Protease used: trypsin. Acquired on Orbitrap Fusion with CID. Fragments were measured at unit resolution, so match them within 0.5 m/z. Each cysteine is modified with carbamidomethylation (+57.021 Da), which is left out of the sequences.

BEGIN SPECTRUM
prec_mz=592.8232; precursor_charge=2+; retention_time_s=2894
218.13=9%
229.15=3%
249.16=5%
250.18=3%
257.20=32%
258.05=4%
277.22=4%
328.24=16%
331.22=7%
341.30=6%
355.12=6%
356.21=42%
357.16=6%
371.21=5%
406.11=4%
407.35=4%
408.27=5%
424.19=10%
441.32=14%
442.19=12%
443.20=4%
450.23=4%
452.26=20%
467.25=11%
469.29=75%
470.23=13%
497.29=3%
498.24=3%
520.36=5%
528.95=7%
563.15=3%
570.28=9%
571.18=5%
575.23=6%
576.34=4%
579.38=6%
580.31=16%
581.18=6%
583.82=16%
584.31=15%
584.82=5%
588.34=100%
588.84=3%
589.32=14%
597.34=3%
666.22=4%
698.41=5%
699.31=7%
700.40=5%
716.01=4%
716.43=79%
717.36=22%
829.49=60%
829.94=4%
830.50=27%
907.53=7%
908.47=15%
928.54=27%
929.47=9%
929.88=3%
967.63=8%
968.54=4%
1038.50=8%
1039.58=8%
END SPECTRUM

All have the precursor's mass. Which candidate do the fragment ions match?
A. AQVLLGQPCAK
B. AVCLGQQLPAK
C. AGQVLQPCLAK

Answer: C
Matched fragment ions of the b and y series: 3 for A, 5 for B and 13 for C.

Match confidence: 0.99
Peak identities:
m/z 218.13: y2
m/z 229.15: a3
m/z 257.20: b3
m/z 328.24: a4
m/z 331.22: y3
m/z 356.21: b4
m/z 357.16: b4 isotope
m/z 441.32: a5
m/z 452.26: b5-NH3
m/z 469.29: b5
m/z 470.23: b5 isotope
m/z 528.95: y9++
m/z 570.28: y5-H2O
m/z 579.38: b6-H2O
m/z 580.31: b6-NH3
m/z 581.18: b6-NH3 isotope
m/z 583.82: parent-H2O++
m/z 588.34: y5
m/z 597.34: b6
m/z 698.41: y6-H2O
m/z 699.31: y6-NH3
m/z 716.43: y6
m/z 717.36: y6 isotope
m/z 829.49: y7
m/z 928.54: y8
m/z 929.47: y8 isotope
m/z 967.63: b9
m/z 968.54: b9 isotope
m/z 1039.58: y9-NH3